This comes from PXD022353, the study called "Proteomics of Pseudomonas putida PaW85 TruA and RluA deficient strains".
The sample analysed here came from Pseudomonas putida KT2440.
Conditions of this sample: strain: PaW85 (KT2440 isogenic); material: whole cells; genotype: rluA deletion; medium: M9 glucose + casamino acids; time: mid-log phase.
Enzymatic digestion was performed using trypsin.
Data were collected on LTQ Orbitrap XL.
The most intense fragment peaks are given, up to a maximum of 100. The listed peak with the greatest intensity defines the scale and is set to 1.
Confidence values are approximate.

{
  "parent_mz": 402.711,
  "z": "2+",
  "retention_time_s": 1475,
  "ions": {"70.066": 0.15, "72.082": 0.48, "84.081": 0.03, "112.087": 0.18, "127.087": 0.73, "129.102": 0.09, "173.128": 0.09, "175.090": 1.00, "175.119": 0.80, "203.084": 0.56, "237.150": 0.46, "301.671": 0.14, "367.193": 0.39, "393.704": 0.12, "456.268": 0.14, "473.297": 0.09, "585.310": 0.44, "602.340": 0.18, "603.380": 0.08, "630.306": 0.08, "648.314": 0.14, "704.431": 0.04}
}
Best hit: AMEAARR
Confidence: highly likely
Other contenders: nothing close
Elemental formula: C31H57N13O10S
Calculated mass: 803.4072 Da
Matched intensity: 71%
Backbone bonds with an ion: 4 of 6
Residues whose order the peaks leave open: A4-R6
Fragment assignments: y(1) +R (175.119), y(4) +AAR (473.297), y(4)(2+) (237.150), y(5) +E (602.340), y(5)(2+) (301.671), y(6)(2+) +M (367.193), b(2) +AM (203.084), b(6) (630.306), y(4)-NH3 (456.268), y(5)-NH3 (585.310), a(2) (175.090), precursor-H2O(2+) (393.704), immonium R-NH3 (112.087)